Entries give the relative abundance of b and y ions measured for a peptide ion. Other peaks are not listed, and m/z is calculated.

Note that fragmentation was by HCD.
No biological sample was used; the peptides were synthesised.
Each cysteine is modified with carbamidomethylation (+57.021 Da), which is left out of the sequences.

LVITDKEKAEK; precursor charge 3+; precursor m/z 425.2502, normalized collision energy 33
147.113   330 <y1>
213.160   470 <b2>
276.155   100 <y2>
347.193   230 <y3>
366.716   190 <y6²⁺>
424.230   260 <y7²⁺>
474.753   1000 <y8²⁺>
531.295   700 <y9²⁺>
580.830   160 <y10²⁺>
604.330   360 <y5>
732.425   340 <y6>
847.452   420 <y7>
948.500   610 <y8>
1061.584   20 <y9>

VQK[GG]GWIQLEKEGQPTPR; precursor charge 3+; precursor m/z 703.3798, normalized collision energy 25
228.134   150 <b2>
272.172   20 <y2>
456.749   30 <y8²⁺>
470.272   240 <y4>
477.761   20 <b7²⁺>
521.270   30 <y9²⁺>
577.812   30 <y10²⁺>
641.841   60 <y11²⁺>
655.352   80 <y6>
698.383   120 <y12²⁺>
713.373   40 <b5>
727.394   40 <b11²⁺>
784.395   90 <y7>
791.423   80 <y13²⁺>
819.934   720 <y14²⁺>
826.457   30 <b6>
912.490   90 <y8>
941.003   1000 <y15²⁺>
1005.032   60 <y16²⁺>
1041.532   60 <y9>

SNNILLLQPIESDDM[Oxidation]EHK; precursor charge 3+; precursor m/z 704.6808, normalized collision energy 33
147.113   40 <y1>
202.082   910 <b2>
284.172   80 <y2>
316.125   500 <b3>
413.214   10 <y3>
429.209   230 <b4>
503.693   20 <y8²⁺>
542.293   80 <b5>
560.250   100 <y4>
608.761   460 <y10²⁺>
655.377   80 <b6>
672.790   30 <y11²⁺>
675.277   90 <y5>
729.332   50 <y12²⁺>
785.875   40 <y13²⁺>
790.304   60 <y6>
842.417   40 <y14²⁺>
877.336   250 <y7>
1006.378   360 <y8>
1119.462   100 <y9>
1216.515   1000 <y10>
1344.574   30 <y11>
1457.658   20 <y12>

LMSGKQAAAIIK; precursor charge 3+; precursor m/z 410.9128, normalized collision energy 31
147.113   1000 <y1>
245.132   200 <b2>
260.197   730 <y2>
373.281   130 <y3>
421.777   210 <y8²⁺>
444.318   220 <y4>
450.287   260 <y9²⁺>
493.803   650 <y10²⁺>
515.355   300 <y5>
559.324   480 <y11²⁺>
586.392   670 <y6>
714.451   660 <y7>
858.450   290 <b9>
899.567   70 <y9>
986.599   60 <y10>

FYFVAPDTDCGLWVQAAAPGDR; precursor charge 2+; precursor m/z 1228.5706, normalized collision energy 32
175.119   190 <y1>
311.139   960 <b2>
444.220   900 <y4>
458.207   650 <b3>
515.257   370 <y5>
557.276   100 <b4>
586.294   220 <y6>
628.313   80 <b5>
657.331   280 <y7>
785.390   400 <y8>
884.458   270 <y9>
914.918   140 <y17²⁺>
950.436   100 <y18²⁺>
1070.538   330 <y10>
1183.622   80 <y11>
1240.643   130 <y12>
1386.604   50 <b12>
1400.674   230 <y13>
1515.701   60 <y14>
1616.749   190 <y15>
1731.776   50 <y16>
1828.828   1000 <y17>
1899.865   170 <y18>
1998.934   50 <y19>

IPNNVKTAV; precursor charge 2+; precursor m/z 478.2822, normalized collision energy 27
118.086   50 <y1>
189.123   30 <y2>
211.144   30 <b2>
418.266   30 <y4>
419.743   40 <b8²⁺>
421.740   1000 <y8²⁺>
517.334   20 <y5>
538.298   30 <b5>
631.377   30 <y6>
666.393   20 <b6>
745.420   100 <y7>
767.441   10 <b7>
842.473   120 <y8>

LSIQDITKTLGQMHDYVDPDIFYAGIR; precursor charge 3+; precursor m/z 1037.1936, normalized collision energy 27
175.119   80 <y1>
201.123   80 <b2>
314.207   20 <b3>
345.224   40 <y3>
416.262   30 <y4>
442.266   60 <b4>
526.282   10 <y9²⁺>
557.293   140 <b5>
579.325   40 <y5>
670.377   50 <b6>
726.393   70 <y6>
771.425   30 <b7>
783.919   100 <b14²⁺>
839.477   160 <y7>
840.904   150 <y14²⁺>
841.433   340 <b15²⁺>
899.520   20 <b8>
906.425   50 <y15²⁺>
922.964   190 <b16²⁺>
954.504   30 <y8>
972.498   200 <b17²⁺>
998.965   110 <y17²⁺>
1000.567   20 <b9>
1030.012   600 <b18²⁺>
1051.557   1000 <y9>
1055.507   70 <y18²⁺>
1106.031   110 <y19²⁺>
1113.651   60 <b10>
1136.052   40 <b20²⁺>
1166.584   350 <y10>
1170.078   80 <y20²⁺>
1192.594   20 <b21²⁺>
1220.602   200 <y21²⁺>
1265.652   150 <y11>
1266.128   10 <b22²⁺>
1277.144   80 <y22²⁺>
1298.731   40 <b12>
1334.657   130 <y23²⁺>
1398.687   80 <y24²⁺>
1428.716   140 <y12>
1455.229   10 <y25²⁺>
1543.743   120 <y13>
1680.802   20 <y14>

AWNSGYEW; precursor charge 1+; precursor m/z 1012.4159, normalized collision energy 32
205.097   180 <y1>
258.124   1000 <b2>
334.140   170 <y2>
372.167   370 <b3>
459.199   150 <b4>
497.203   80 <y3>
516.220   180 <b5>
641.257   70 <y5>
679.283   170 <b6>
755.299   40 <y6>
808.326   60 <b7>

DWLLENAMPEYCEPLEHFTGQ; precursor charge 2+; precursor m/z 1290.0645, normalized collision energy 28
147.076   80 <y1>
302.114   560 <b2>
415.198   720 <b3>
528.282   260 <b4>
589.273   200 <y5>
657.324   260 <b5>
718.315   100 <y6>
771.367   150 <b6>
803.846   160 <y13²⁺>
842.404   1000 <b7>
869.366   80 <y14²⁺>
928.452   480 <y8>
973.445   290 <b8>
1057.495   110 <y9>
1082.969   60 <y18²⁺>
1217.526   110 <y10>
1606.684   400 <y13>
1737.725   70 <y14>

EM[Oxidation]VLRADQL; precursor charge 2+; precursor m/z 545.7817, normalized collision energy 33
132.102   260 <y1>
260.160   60 <y2>
277.085   340 <b2>
376.154   80 <b3>
416.205   20 <b7²⁺>
489.238   20 <b4>
602.326   420 <y5>
645.339   50 <b5>
715.410   580 <y6>
814.478   1000 <y7>
831.403   210 <b7>
959.461   140 <b8>
961.514   20 <y8>

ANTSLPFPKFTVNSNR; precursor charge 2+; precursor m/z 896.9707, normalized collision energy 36
175.119   50 <y1>
186.087   270 <b2>
287.135   160 <b3>
289.162   20 <y2>
374.167   30 <b4>
376.194   20 <y3>
483.262   30 <y8²⁺>
490.237   60 <y4>
531.788   210 <y9²⁺>
589.305   50 <y5>
605.322   50 <y10²⁺>
653.849   120 <y11²⁺>
690.353   150 <y6>
837.421   200 <y7>
965.516   70 <y8>
1062.569   670 <y9>
1209.637   100 <y10>
1306.690   1000 <y11>
1419.774   30 <y12>
1506.806   30 <y13>